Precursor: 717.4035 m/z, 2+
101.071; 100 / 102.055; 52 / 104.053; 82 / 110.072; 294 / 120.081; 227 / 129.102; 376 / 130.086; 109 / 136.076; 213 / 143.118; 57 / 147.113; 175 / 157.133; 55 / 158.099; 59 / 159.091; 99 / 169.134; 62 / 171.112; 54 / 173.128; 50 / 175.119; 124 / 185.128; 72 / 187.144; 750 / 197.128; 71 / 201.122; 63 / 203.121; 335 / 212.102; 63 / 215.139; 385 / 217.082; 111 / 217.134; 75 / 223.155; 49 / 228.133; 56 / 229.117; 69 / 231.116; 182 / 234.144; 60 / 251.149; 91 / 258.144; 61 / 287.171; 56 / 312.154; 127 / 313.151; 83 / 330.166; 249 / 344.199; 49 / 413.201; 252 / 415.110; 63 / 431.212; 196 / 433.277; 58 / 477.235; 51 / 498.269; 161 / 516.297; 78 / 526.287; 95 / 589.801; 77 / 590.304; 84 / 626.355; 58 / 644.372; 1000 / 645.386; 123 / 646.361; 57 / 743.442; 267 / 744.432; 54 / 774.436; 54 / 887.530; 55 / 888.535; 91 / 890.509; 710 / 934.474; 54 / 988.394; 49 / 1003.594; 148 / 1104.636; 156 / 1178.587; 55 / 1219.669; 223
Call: TLDTIFVPNTGKK, 99%
Modified residues: none
Precursor mass error: -0.1 ppm
Matched intensity: 67%
Peptide ends: one end was not made by the enzyme
Fragment annotation:
F immonium	120.081
y1-H2O	129.102
y1-NH3	130.086
y1	147.113
a2	187.144
b2-H2O	197.128
LD-CO internal	201.122
PN internal	212.102
b2	215.139
DT internal	217.082
LD internal	229.117
TGK internal	287.171
b3-H2O	312.154
PNT internal	313.151
b3	330.166
FVP internal	344.199
b4-H2O	413.201
b4	431.212
y4	433.277
DTIF internal	477.235
PNTGK internal	498.269
b5-H2O	526.287
y6-H2O	626.355
y6	644.372
y7	743.442
y8	890.509
y9	1003.594
y10	1104.636
y11	1219.669

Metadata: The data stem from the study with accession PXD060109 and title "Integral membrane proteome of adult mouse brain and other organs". Sample organism: Mus musculus. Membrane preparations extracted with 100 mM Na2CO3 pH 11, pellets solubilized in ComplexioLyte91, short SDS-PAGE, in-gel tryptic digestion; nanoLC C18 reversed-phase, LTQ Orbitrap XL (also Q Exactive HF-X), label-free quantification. Sample details: genotype: wild type; material: heart; extract: integral membrane fraction (carbonate-extracted); time: adult. Protein digestion was performed with trypsin.